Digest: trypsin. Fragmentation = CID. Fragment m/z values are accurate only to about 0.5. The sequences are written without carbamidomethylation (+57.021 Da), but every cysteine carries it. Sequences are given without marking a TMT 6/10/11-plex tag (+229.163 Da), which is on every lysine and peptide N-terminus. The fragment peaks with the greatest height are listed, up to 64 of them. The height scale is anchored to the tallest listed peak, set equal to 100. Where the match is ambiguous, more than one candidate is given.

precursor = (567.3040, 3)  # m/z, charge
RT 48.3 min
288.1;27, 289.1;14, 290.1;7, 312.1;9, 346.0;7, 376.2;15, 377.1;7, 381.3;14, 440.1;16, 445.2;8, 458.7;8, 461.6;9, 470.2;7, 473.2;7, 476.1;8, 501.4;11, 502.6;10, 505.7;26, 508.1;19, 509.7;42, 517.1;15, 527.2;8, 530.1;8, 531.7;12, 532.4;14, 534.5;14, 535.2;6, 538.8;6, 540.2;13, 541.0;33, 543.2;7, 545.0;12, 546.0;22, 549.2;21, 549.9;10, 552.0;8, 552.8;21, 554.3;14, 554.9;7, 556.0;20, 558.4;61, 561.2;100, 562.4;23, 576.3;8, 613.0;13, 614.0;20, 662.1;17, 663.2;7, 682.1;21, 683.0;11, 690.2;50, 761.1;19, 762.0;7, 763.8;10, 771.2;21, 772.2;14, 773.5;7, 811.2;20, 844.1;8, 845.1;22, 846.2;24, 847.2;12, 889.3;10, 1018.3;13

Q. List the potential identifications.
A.
  AFLEAQELEQHR (0.99)

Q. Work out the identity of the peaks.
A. 312.1: y2; 440.1: y3; 682.1: y5; 811.2: y6; 470.2: y7^2+; 505.7: y8^2+; 690.2: b4; 761.1: b5; 889.3: b6; 445.2: b6^2+; 1018.3: b7; 509.7: b7^2+; 552.0: y4-NH3; 543.2: b3-H2O; 683.0: y5 M+1; 762.0: b5 M+1

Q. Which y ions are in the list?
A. y2, y3, y5, y6, y7 and y8.